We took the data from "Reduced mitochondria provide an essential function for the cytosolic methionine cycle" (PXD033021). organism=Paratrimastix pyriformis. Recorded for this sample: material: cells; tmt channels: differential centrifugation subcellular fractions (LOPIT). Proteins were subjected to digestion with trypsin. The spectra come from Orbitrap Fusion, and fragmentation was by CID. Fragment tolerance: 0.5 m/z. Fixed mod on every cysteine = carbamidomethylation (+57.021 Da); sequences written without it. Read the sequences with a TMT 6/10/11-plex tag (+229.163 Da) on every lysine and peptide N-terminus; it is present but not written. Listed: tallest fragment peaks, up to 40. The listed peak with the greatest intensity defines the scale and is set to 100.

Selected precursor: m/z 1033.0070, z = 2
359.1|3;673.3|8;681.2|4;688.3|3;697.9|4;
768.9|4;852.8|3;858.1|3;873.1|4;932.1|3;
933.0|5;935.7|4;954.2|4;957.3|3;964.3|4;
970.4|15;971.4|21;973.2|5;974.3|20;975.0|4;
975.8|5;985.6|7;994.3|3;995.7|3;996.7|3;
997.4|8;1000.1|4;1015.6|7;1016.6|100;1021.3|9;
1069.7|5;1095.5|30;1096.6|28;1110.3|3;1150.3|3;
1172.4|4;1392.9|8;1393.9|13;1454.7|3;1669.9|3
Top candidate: EFPTEYVPTVFENYT
Probability correct: 0.75
Precursor neutral mass: 2063.999 Da
Ions assigned: [(1095.5, "b7"), (970.4, "y8"), (1392.9, "b10"), (673.3, "y5"), (1069.7, "y9"), (359.1, "b1")]